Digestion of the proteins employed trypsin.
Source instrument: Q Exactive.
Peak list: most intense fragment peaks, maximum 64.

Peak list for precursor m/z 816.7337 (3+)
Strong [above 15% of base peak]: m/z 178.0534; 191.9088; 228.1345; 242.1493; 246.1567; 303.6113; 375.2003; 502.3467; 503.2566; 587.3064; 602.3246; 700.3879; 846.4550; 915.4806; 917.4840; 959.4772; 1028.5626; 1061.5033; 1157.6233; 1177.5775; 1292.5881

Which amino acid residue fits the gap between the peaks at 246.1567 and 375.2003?
The gap is 129.0436, which matches glutamate (E), residue mass 129.0426.

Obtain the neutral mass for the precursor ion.
The calculation (m/z − 1.00728) × 3 returns 2447.179 Da.

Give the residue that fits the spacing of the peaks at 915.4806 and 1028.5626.
Peak-to-peak difference 113.0820; matches leucine or isoleucine (L/I), residue mass 113.0841.

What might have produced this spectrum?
{"KLETDISQIQGEM(+15.99)EDIVQEAR": "99%"}

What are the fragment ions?
* 246.1567 = y_2
* 375.2003 = y_3
* 503.2566 = y_4
* 602.3246 = y_5
* 959.4772 = y_8
* 1292.5881 = y_11
* 587.3064 = b_5
* 700.3879 = b_6
* 915.4806 = b_8
* 1028.5626 = b_9
* 228.1345 = VQ internal
* 242.1493 = QI internal